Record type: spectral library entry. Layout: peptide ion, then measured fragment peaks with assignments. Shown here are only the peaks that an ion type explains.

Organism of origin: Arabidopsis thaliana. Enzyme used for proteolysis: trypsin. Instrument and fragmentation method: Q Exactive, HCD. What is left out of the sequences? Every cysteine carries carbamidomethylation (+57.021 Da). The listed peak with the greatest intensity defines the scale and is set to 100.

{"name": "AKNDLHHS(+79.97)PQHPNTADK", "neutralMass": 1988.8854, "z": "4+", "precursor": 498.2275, "mz": [200.140, 323.164, 429.210, 434.223, 437.854, 438.188, 443.219, 473.734, 473.987, 474.238, 480.468, 480.722, 493.975, 494.224, 495.249, 504.248, 521.236, 548.267, 597.592, 597.926, 604.761, 607.285, 615.265, 624.303, 640.292, 645.322, 673.294, 679.352, 782.376], "rel": [23, 93, 13, 17, 16, 18, 23, 36, 33, 36, 18, 15, 35, 23, 19, 32, 32, 16, 77, 100, 14, 20, 16, 22, 13, 46, 22, 18, 19], "ion": ["b2", "y6^2+", "b4", "y4", "y11^3+", "y11^3+ isotope", "b8-98^2+", "precursor-98^4+", "precursor-98^4+ isotope", "precursor-98^4+ 2nd isotope", "y16^4+", "y16^4+ isotope", "precursor-17^4+", "precursor-17^4+ isotope", "y9-18^2+", "y9^2+", "y13^3+", "y5", "y15^3+", "y15^3+ isotope", "b10^2+", "y11-98^2+", "b16^3+", "b11-98^2+", "y16^3+", "y6", "b11^2+", "b6", "y7"]}
Confidence: high

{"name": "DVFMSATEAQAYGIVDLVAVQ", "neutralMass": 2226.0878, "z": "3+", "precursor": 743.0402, "mz": [171.113, 187.108, 200.103, 215.103, 229.119, 246.144, 317.183, 328.186, 362.171, 385.208, 399.223, 493.211, 580.243, 633.269, 863.360, 881.380, 952.409, 1076.615, 1080.468, 1151.508], "rel": [20, 100, 12, 85, 21, 72, 14, 26, 76, 15, 33, 30, 16, 18, 15, 14, 18, 13, 21, 44], "ion": ["internal GI", "a2", "internal AQ", "b2", "y2-17", "y2", "y3", "internal IVD", "b3", "internal GIVD", "y4-17", "b4", "b5", "b6-18", "b8-18", "b8", "b9", "y10", "b10", "b11"]}
Confidence: high

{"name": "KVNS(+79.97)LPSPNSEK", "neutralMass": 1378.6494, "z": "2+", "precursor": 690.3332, "mz": [147.113, 228.170, 276.154, 363.187, 411.235, 524.319, 574.284, 622.294, 641.342, 661.315, 681.326, 681.822, 708.401, 758.368, 806.378, 871.452, 940.471, 1054.513, 1152.489, 1251.556], "rel": [10, 4, 3, 4, 4, 18, 13, 3, 100, 3, 4, 9, 4, 32, 3, 8, 7, 11, 4, 3], "ion": ["y1", "b2", "y2", "y3", "b4-98", "b5-98", "y5", "b5", "precursor-98^2+", "y6", "precursor-18^2+", "precursor-17^2+", "b7-98", "y7", "b7", "y8", "y9-98", "y10-98", "y10", "y11"]}
Confidence: high